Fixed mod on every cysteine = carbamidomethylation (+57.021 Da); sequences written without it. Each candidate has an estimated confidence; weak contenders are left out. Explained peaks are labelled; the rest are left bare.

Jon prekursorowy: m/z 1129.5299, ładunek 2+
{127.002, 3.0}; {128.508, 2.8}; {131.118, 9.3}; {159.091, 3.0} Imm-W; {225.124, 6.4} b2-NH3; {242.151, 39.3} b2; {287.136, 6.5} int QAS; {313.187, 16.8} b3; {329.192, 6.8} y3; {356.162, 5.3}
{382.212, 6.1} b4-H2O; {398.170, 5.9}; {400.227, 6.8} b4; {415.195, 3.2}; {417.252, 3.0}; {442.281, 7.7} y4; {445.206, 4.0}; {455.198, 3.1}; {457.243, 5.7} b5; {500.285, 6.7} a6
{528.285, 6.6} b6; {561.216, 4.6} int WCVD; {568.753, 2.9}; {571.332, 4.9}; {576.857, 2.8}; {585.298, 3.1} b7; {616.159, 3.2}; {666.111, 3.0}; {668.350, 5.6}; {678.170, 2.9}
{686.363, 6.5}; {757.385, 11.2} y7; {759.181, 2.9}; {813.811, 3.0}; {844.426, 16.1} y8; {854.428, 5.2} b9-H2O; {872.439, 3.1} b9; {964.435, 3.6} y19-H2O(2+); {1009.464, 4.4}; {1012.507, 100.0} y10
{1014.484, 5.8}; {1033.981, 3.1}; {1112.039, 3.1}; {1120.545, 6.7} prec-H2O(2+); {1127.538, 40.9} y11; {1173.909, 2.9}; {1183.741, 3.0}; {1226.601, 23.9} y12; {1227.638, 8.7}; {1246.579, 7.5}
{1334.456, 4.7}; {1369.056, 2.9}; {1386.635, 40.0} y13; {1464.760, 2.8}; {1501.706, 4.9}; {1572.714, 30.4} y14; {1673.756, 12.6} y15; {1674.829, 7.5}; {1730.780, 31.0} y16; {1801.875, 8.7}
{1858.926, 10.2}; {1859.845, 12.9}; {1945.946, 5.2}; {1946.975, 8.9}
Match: LQASGAGTWCVDPASGEELRPG (prob. 99%)
Modified residues: only the fixed ones
Calculated monoisotopic mass: 2257.0433 Da
Error: +0.8 ppm
Explained intensity: 71%
Backbone bonds with an ion: 15 of 21
Protein: Thyroglobulin (TG, P01266)
Location: 1117-1138
Taxon: Homo sapiens
Neutral mass: 2257.045 Da

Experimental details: The biological material was derived from Homo sapiens. Note that fragmentation was by HCD.